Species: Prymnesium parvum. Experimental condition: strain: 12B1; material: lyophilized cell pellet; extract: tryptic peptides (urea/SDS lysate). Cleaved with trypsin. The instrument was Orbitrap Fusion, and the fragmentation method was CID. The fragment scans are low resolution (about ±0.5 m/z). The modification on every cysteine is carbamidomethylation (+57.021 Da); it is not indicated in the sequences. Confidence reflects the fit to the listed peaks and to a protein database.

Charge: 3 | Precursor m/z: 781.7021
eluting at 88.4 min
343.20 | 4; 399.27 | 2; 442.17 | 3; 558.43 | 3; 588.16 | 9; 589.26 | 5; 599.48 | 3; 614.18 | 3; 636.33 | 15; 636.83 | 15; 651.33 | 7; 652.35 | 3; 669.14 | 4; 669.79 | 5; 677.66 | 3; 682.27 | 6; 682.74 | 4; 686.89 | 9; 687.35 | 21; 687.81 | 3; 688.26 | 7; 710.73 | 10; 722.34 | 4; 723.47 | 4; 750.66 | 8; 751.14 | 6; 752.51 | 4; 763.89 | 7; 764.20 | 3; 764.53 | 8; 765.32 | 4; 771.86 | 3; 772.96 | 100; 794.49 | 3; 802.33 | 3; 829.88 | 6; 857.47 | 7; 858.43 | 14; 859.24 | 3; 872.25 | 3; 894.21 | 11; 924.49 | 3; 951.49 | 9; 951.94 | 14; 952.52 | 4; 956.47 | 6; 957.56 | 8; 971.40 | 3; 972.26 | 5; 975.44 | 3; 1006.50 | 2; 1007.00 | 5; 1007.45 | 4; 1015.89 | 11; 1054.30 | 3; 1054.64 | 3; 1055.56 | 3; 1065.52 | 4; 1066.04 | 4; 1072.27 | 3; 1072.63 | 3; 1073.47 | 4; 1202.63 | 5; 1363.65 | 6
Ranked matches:
1. VDVQDEDGLTPLHMAAGYANAR | 99%
Modified residues: none
Formula: C99H155N29O35S
Calculated mass: 2342.0961 Da
Bonds covered: 11 of 21
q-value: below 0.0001
Source protein: Uncharacterized protein (AB1Y20_005575, A0AB34J4J5)
Species: Prymnesium parvum
Residues whose order the peaks leave open: V1-V3, E6-D7, L12-H13, M14-A15, G17-R22
Ions assigned:
m/z 343.20: y3-NH3
m/z 442.17: b4
m/z 588.16: y11^2
m/z 636.33: y12^2
m/z 651.33: y6
m/z 652.35: y6 iso1
m/z 686.89: y13^2
m/z 710.73: b13^2 or y20^3
m/z 722.34: y7
m/z 771.86: y15^2
m/z 858.43: b8
m/z 859.24: b8 iso1
m/z 894.21: y17^2
m/z 924.49: y9
m/z 951.94: y18^2
m/z 971.40: b9
m/z 1015.89: y19^2
m/z 1072.63: b10